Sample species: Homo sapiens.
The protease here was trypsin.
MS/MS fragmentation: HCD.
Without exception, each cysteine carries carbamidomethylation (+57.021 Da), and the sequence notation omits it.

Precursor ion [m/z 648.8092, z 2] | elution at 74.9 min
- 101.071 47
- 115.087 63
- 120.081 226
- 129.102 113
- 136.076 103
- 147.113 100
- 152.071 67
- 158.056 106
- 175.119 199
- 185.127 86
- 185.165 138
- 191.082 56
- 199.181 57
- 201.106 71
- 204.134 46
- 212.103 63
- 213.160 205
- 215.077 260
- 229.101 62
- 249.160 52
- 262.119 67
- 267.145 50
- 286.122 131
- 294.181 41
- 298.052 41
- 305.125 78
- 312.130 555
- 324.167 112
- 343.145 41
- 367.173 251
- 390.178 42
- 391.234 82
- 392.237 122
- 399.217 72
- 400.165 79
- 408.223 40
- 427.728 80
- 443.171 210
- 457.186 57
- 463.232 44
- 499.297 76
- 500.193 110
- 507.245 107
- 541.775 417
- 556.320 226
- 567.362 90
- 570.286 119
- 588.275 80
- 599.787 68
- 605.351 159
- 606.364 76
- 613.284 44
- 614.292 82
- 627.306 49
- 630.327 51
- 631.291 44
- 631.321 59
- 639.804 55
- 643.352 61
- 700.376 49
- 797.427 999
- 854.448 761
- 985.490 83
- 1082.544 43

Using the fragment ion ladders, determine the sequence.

Given a precursor m/z of 648.8092 and a charge of 2+, the neutral mass equals 1295.604 Da.

Series: y; read from: C-terminus; start: water plus a proton (19.018):
y1 175.119: +156.101 = R
y ion 499.297: +324.178 = residues left unassigned
y ion 556.320: +57.023 = G
y ion 643.352: +87.032 = S
y ion 700.376: +57.024 = G
y ion 797.427: +97.051 = P
y ion 854.448: +57.021 = G
y ion 985.490: +131.042 = M
y ion 1082.544: +97.054 = P
Gap from the last y ion to MH+: 214.07 = residues left unassigned

b-ion series, N-terminus onward, starting at 1.007 (a proton):
b ion 158.056: +157.049 = residues left unassigned
b ion 215.077: +57.021 = G
b ion 312.130: +97.053 = P
b ion 443.171: +131.041 = M
b ion 500.193: +57.022 = G

Combined: {157.049}GPMGPGSG{324.178}R. These steps give only the mass of each gap.

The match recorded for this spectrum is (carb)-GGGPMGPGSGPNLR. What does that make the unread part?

The gap of 157.049 is (carb)-GG, calculated 157.049.
The gap of 324.178 is PNL, calculated 324.180.
The peptide's calculated mass is 1295.604 Da.

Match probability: 99%
Peak annotations: {"y8": 797.427, "y9": 854.448, "b4": 312.130, "y11^2": 541.775, "b3": 215.077, "y5": 556.320, "b5": 443.171, "y1": 175.119, "GPM internal": 286.122, "y12^2": 570.286, "b6": 500.193, "b2": 158.056, "y10": 985.490, "y9^2": 427.728, "y4": 499.297, "y8^2": 399.217, "PM-CO internal": 201.106, "PN internal": 212.103, "PM internal": 229.101, "y6": 643.352, "precursor-H2O^2": 639.804, "y7": 700.376, "y11": 1082.544, "GGPM internal": 343.145}